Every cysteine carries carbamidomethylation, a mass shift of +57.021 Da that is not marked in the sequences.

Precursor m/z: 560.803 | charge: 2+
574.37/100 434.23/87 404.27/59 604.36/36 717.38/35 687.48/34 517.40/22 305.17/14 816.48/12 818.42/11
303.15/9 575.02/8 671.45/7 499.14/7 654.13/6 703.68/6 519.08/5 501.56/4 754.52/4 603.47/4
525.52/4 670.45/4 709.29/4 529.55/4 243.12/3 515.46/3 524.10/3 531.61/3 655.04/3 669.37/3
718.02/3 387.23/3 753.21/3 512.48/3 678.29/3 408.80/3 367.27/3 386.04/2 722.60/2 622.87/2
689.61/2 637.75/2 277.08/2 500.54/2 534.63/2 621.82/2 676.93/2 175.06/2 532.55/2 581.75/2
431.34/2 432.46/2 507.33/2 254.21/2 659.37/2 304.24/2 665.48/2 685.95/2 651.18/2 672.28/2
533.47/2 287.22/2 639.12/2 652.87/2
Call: (fo)-YLELGITQR - 90%
PTMs: formylation on the N-terminus
Theoretical neutral mass: 1119.5924 Da
Explained intensity: 75%
Bonds covered: 7 of 8
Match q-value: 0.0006
Fragment annotation: 175.06 -> y1, 287.22 -> b2-H2O, 303.15 -> y2, 305.17 -> b2, 387.23 -> y3-NH3, 404.27 -> y3, 408.80 -> y7++, 434.23 -> b3, 517.40 -> y4, 574.37 -> y5, 604.36 -> b5, 669.37 -> y6-H2O, 670.45 -> y6-NH3, 687.48 -> y6, 717.38 -> b6, 816.48 -> y7, 818.42 -> b7

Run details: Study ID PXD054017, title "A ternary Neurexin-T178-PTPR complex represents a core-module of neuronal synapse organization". Species in the dataset: Mus musculus and Rattus norvegicus. Experimental condition: material: brain membrane fraction; treatment: affinity purification with anti-RTN4R; method: Orbitrap Elite, CID top10. The protease used was trypsin. Expect fragment mass errors of up to 0.5 m/z.